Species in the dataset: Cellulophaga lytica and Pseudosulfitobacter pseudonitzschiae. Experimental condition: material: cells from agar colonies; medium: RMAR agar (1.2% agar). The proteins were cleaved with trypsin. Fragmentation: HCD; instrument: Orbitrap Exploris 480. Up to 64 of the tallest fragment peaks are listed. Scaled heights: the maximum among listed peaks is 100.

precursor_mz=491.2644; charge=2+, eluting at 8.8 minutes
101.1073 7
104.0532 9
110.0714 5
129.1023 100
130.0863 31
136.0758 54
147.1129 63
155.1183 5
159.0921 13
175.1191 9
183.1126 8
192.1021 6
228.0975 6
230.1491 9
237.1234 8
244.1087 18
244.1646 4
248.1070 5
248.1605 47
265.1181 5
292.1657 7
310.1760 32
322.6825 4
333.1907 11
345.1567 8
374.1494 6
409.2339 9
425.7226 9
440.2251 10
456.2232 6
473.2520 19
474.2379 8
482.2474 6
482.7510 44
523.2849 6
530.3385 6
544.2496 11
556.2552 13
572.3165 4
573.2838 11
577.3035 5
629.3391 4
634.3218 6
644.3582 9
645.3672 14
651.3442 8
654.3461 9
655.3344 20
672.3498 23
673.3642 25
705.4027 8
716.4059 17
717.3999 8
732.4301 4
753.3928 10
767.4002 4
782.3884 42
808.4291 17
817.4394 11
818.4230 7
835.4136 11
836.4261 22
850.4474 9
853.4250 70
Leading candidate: KAMQNVYK, probability 0.99
Elemental formula: C43H72N12O12S; Theoretical neutral mass: 980.5113 Da; Precursor error: +3.0 ppm; Matched intensity: 57%; Bond coverage: 7 of 7; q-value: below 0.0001; Neutral mass: 980.514 Da; Residues the ladder does not order: none
Peaks accounted for:
- a1+, 101.1073
- imm M, 104.0532
- y1-H2O+, 129.1023
- y1-NH3+, 130.0863
- imm Y, 136.0758
- y1+, 147.1129
- b2-NH3+, 183.1126
- y2-H2O+, 292.1657
- y2+, 310.1760
- internal MQN, 374.1494
- prec-NH3++, 482.7510
- y4+, 523.2849
- b5-NH3+, 556.2552
- b5+, 573.2838
- y5-NH3+, 634.3218
- a6+, 644.3582
- y5+, 651.3442
- b6-H2O+, 654.3461
- b6+, 672.3498
- y6+, 782.3884
- b7+, 835.4136
- y7+, 853.4250